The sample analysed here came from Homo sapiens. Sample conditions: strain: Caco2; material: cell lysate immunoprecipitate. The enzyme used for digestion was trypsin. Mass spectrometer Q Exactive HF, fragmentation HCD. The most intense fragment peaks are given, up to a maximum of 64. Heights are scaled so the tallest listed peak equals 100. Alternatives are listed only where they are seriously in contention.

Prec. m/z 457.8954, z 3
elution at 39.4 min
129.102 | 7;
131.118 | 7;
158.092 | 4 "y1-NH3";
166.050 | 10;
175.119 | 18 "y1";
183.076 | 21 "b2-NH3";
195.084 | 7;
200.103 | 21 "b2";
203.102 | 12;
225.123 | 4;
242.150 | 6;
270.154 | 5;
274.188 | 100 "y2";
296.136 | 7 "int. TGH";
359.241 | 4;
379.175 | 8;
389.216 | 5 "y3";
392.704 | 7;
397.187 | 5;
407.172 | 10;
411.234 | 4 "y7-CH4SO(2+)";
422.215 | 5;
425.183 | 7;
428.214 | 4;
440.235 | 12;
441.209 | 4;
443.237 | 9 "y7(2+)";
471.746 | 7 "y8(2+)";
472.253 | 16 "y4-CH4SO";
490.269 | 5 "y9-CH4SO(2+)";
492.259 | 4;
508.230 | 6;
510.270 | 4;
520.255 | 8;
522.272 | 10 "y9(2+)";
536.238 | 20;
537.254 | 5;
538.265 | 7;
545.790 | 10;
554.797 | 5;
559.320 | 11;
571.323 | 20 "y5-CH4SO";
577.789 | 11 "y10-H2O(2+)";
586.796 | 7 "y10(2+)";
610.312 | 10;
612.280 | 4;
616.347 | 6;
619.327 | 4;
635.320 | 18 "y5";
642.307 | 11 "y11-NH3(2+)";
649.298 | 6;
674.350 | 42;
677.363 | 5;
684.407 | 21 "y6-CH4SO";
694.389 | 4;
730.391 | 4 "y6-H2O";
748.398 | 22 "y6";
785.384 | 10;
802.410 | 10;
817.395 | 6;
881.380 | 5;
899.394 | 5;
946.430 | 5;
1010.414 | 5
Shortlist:
- AQETGHLVM[Oxidation]DVR, probability 0.99
Calculated monoisotopic mass: 1370.6612 Da | Matched intensity: 51% | Bond coverage: 9 of 11 | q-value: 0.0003 | Protein match: LIM domain only protein 7 (LMO7, Q8WWI1) | Residues: 1111-1122 | Species: Homo sapiens